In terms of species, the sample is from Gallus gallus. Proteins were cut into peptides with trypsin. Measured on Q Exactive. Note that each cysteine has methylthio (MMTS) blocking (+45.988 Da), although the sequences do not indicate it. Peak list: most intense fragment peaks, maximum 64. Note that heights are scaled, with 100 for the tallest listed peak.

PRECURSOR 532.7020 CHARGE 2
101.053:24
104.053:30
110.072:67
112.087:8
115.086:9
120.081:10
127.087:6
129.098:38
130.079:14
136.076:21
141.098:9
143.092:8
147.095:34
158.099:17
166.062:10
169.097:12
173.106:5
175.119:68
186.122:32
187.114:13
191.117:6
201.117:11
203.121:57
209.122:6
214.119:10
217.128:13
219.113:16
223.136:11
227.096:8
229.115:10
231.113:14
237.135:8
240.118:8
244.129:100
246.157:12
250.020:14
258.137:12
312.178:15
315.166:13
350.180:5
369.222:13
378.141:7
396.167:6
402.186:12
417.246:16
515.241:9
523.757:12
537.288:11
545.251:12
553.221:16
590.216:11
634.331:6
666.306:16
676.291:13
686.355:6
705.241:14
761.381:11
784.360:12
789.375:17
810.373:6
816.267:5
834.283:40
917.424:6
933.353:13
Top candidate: MVEDCEHR [99%]
Elemental formula: C40H65N13O15S3
Calculated monoisotopic mass: 1063.3885 Da
Mass error: +0.9 ppm
Share of listed intensity explained: 32%
Cleavages seen: 6 of 7
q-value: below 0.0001
Measured neutral mass: 1063.389 Da
Order not fixed by the main ion series: C5-E6
Fragment assignments:
104.05  immonium M
110.07  immonium H
112.09  immonium R-NH3
175.12  y1
203.12  a2
231.11  b2
312.18  y2
590.22  y4
705.24  y5
816.27  y6-H2O
834.28  y6
933.35  y7